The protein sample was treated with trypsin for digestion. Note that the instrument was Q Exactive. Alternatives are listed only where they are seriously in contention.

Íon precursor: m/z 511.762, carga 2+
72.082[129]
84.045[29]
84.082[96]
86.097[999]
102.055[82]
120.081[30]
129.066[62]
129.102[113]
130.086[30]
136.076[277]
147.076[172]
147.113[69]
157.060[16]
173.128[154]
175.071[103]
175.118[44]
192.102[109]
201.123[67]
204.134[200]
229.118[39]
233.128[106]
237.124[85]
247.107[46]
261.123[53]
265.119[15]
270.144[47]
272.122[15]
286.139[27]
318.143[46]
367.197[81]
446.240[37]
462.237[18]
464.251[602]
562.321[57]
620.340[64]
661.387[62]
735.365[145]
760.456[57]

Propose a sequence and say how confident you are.
SSIDGVPYGK
Confidence: high

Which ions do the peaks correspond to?
72.082 (imm(V)), 84.082 (imm(K-17)), 86.097 (imm(L/I)), 129.102 (y1-18), 130.086 (y1-17), 136.076 (imm(Y)), 147.076 (a2), 147.113 (y1), 157.060 (b2-18), 173.128 (internal SI-28), 175.071 (b2), 201.123 (internal SI), 204.134 (y2), 229.118 (internal ID), 233.128 (internal PY-28), 261.123 (internal PY), 270.144 (b3-18), 272.122 (internal DGV), 286.139 (internal IDG), 318.143 (internal PYG), 367.197 (y3), 446.240 (y4-18), 464.251 (y4), 620.340 (y6), 735.365 (y7)

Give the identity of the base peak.
The m/z 86.097 peak is imm(L/I), meaning the immonium ion of leucine or isoleucine.

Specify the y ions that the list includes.
y1, y2, y3, y4, y6 and y7.

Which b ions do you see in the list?
b2.

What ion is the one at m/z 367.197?
m/z 367.197 is labelled y3, which refers to the last 3 residues (YGK), charge 1+.